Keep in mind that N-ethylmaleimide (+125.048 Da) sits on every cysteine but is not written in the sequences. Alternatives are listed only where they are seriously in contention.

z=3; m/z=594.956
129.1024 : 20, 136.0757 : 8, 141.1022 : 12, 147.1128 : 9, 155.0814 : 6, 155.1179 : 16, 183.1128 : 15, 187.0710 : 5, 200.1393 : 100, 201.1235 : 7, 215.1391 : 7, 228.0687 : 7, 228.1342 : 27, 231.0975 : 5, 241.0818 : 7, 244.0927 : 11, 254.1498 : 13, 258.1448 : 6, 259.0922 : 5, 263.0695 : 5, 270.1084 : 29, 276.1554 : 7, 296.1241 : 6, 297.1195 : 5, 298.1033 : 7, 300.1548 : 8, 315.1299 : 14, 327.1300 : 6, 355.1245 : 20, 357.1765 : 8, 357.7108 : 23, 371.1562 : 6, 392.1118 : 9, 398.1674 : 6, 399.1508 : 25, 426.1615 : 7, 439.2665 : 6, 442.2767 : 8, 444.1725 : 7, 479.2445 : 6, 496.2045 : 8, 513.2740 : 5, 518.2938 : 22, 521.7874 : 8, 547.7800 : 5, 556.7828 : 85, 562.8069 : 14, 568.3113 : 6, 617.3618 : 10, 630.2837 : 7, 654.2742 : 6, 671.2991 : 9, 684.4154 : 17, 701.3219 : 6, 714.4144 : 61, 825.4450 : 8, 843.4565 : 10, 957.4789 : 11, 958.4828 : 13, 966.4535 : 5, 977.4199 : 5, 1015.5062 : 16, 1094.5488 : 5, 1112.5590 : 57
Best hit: NIEEGGAPGDEPVK[+114.0429]EK
Certainty: very high, 99%
Could also be: none
Modified residues: a diglycine remnant of ubiquitin on K14 | Matched intensity: 70% | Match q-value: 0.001 | From protein: Caveolin-1 (cav-1, Q94051) | Position in protein: 59-74 | Organism: Caenorhabditis elegans | Specificity: one end was not made by the enzyme
Fragment ions: y1-H2O+ (129.1024), y1+ (147.1128), internal-PG (155.0814), internal-EG (187.0710), a2+ (200.1393), b2+ (228.1342), internal-EE-CO (231.0975), internal-EE-H2O (241.0818), internal-EGG (244.0927), y2-H2O+ (258.1448), internal-EE (259.0922), internal-PGD (270.1084), y2+ (276.1554), internal-EGGA (315.1299), b3+ (357.1765), y5++ (357.7108), internal-PGDE (399.1508), internal-PVK[+114.0429] (439.2665), internal-PGDEP (496.2045), y3+ (518.2938), y9-H2O++ (547.7800), y9++ (556.7828), internal-EPVK[+114.0429] (568.3113), y4+ (617.3618), b7-NH3+ (654.2742), b7+ (671.2991), y5+ (714.4144), y6-H2O+ (825.4450), y6+ (843.4565), y7+ (958.4828), y8+ (1015.5062), y9-H2O+ (1094.5488), y9+ (1112.5590)

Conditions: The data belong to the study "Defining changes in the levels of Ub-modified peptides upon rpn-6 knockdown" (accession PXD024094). Material from Caenorhabditis elegans was analysed. Recorded for this sample: material: whole worms; genotype: wild type; time: day 5 of adulthood; extract: diGly (K-ε-GG) peptide enrichment; treatment: vector RNAi (control). The proteins were cleaved with trypsin. Fragmentation was carried out by HCD, with Q Exactive HF as the instrument.